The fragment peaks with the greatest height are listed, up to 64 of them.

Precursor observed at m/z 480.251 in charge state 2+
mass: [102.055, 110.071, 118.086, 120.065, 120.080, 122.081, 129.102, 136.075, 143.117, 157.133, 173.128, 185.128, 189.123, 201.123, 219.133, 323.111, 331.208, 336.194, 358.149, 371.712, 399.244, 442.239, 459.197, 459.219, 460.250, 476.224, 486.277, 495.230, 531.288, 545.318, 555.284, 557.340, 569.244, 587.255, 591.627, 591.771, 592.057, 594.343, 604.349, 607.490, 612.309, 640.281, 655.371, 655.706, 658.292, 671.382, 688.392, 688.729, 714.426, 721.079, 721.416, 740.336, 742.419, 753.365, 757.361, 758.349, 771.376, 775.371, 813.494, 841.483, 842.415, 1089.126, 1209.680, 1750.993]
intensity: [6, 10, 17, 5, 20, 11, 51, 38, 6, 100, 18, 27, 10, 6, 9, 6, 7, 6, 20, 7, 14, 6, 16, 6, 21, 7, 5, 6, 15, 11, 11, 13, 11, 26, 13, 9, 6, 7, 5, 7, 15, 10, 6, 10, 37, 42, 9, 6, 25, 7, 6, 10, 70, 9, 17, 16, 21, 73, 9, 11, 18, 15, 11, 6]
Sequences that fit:
- ALYGHTQAV (0.99)
Mods: none; Molecular formula: C43H66N12O13; Intensity explained: 40%; Cleavages seen: 5 of 8; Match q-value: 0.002
Explained peaks: 110.071 imm H, 118.086 y1, 136.075 imm Y, 157.133 a2, 185.128 b2, 189.123 y2, 358.149 internal YGH, 459.197 internal YGHT, 555.284 y5, 612.309 y6, 753.365 b7-H2O, 757.361 y7-H2O, 758.349 y7-NH3, 771.376 b7, 775.371 y7, 842.415 b8

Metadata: Conditions of this sample: organism: Homo sapiens infected with Mycobacterium bovis BCG; strain: THP-1; material: macrophage-like cells (PMA-differentiated); treatment: infection with BCG-GFP; extract: HLA class I-bound peptides (W6/32 immunoprecipitation); fraction: pooled odd HPLC fractions. Undigested sample; no protease applied. Run on Orbitrap Fusion Lumos.